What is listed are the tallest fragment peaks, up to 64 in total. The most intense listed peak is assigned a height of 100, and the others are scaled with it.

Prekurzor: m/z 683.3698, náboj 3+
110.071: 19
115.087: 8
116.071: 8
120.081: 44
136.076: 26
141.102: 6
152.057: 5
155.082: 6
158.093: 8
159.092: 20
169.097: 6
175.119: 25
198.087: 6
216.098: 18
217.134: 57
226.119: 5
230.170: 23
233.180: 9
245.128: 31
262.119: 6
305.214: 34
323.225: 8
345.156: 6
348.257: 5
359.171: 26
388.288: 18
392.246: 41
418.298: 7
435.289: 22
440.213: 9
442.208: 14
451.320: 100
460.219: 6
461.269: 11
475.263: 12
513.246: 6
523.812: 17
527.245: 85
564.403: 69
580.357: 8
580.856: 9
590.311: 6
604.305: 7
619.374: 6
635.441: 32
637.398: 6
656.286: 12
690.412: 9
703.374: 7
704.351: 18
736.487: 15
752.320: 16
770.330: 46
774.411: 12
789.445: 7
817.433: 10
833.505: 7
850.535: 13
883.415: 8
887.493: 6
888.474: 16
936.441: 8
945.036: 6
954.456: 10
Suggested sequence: [+304.2071]-SC[+31.9898]ENLAPFNTALK[+304.2071] (confidence 90%)
Mods: a TMTpro tag on the N-terminus, dioxidation on C2 and a TMTpro tag on K13 | Monoisotopic mass: 2047.0905 Da | Error: -1.4 ppm | Share of listed intensity explained: 62% | Bonds covered: 11 of 12 | Protein's organism: Homo sapiens | Neutral mass: 2047.088 Da | Order not fixed by the main ion series: P7-F8
Fragment annotation:
110.071: 19 none
115.087: 8 none
116.071: 8 none
120.081: 44 immonium F
136.076: 26 none
141.102: 6 int. AP-CO
152.057: 5 none
155.082: 6 none
158.093: 8 none
159.092: 20 none
169.097: 6 int. AP
175.119: 25 none
198.087: 6 int. NT-H2O
216.098: 18 int. NT
217.134: 57 int. PF-CO
226.119: 5 none
230.170: 23 none
233.180: 9 none
245.128: 31 int. PF
262.119: 6 int. FN
305.214: 34 whole tag
323.225: 8 none
345.156: 6 none
348.257: 5 none
359.171: 26 int. PFN
388.288: 18 none
392.246: 41 b1
418.298: 7 none
435.289: 22 none
440.213: 9 none
442.208: 14 none
451.320: 100 y1
460.219: 6 int. PFNT
461.269: 11 none
475.263: 12 none
513.246: 6 none
523.812: 17 none
527.245: 85 b2
564.403: 69 y2
580.357: 8 none
580.856: 9 none
590.311: 6 none
604.305: 7 none
619.374: 6 none
635.441: 32 y3
637.398: 6 none
656.286: 12 b3
690.412: 9 none
703.374: 7 none
704.351: 18 none
736.487: 15 y4
752.320: 16 b4-H2O
770.330: 46 b4
774.411: 12 none
789.445: 7 none
817.433: 10 none
833.505: 7 y5-NH3
850.535: 13 y5
883.415: 8 b5
887.493: 6 none
888.474: 16 none
936.441: 8 b6-H2O
945.036: 6 none
954.456: 10 b6

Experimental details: The sample material stems from Homo sapiens. Proteins were subjected to digestion with trypsin. How were the spectra acquired? On Orbitrap Exploris 480, using HCD.